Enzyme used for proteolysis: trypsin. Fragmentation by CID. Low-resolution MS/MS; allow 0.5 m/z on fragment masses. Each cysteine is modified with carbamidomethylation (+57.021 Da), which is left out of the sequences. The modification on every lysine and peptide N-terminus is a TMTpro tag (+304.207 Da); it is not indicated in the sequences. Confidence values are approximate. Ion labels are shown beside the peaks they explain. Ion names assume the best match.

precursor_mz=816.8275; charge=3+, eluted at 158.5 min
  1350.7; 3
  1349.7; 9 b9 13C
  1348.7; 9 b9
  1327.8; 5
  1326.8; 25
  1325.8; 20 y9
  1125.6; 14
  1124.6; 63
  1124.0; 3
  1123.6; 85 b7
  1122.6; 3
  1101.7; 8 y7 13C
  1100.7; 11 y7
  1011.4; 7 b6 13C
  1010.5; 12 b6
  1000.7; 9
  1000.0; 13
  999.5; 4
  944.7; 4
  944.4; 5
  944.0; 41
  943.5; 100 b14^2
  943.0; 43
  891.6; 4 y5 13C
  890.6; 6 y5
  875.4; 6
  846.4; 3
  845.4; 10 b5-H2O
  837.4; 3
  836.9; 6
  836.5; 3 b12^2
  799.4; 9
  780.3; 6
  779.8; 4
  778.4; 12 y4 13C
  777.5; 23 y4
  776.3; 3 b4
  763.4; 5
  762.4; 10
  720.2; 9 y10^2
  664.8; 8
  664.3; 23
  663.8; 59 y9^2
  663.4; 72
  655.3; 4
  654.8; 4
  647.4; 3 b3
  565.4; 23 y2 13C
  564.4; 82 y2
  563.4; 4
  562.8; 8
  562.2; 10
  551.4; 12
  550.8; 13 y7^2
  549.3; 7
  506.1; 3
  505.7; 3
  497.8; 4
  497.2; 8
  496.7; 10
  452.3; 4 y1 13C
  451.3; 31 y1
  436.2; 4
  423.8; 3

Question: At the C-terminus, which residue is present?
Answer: The residue is lysine (K).

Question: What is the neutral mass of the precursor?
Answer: Taking the proton mass 1.00728 off the m/z and then multiplying by 3 gives 2447.461 Da.

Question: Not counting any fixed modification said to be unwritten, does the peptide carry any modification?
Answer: No modifications to list.

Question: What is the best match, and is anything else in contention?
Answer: QTLESFIPQPLINVIK
ID confidence: high, 99%
Alternative assignments: -

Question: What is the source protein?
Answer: tRNA (cytosine(34)-C(5))-methyltransferase, mitochondrial (NSUN3, Q9H649), residues 173 to 188.

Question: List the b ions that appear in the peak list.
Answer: b3, b4, b6, b7, b9, b12 and b14.

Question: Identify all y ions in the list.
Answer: y1, y2, y4, y5, y7, y9 and y10.

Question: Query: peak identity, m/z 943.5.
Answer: Ion: b14^2. m/z: 943.5. Corresponds to the first 14 residues (QTLESFIPQPLINV), charge 2+.